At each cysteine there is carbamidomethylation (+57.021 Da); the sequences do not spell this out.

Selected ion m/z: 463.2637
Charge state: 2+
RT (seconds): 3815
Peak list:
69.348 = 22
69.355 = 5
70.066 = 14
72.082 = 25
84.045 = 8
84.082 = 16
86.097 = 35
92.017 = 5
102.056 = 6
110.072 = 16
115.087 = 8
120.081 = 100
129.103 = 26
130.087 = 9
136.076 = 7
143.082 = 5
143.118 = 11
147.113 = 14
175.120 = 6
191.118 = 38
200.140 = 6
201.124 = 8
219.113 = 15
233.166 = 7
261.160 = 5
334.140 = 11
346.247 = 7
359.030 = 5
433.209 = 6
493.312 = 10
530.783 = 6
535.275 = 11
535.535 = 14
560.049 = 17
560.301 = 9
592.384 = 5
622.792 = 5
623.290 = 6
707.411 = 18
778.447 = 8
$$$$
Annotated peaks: 120.08: imm F; 191.12: a2; 129.10: y1-H2O; 72.08: imm V; 707.41: y6; 84.08: imm K-NH3; 219.11: b2; 147.11: y1; 334.14: b3; 493.31: y4; 130.09: y1-NH3; 778.45: y7; 346.25: y3; 200.14: internal AK; 433.21: b4; 592.38: y5
Leading candidate: FADVFAKK (prob. 90%)
Modified residues: none; Chemical formula: C45H68N10O11; Theoretical neutral mass: 924.5069 Da; Explained intensity: 57%; Backbone bonds with an ion: 6 of 7; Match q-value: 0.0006; Protein match: Alpha-methylacyl-CoA racemase (Amacr, O09174); Location: 270-277; Neutral mass: 924.513 Da

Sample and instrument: The biological source of the sample is Mus musculus. The sample: material: primary hepatocytes; genotype: liver-specific Cluh knockout. Digest: trypsin. Which instrument and fragmentation? Q Exactive and HCD.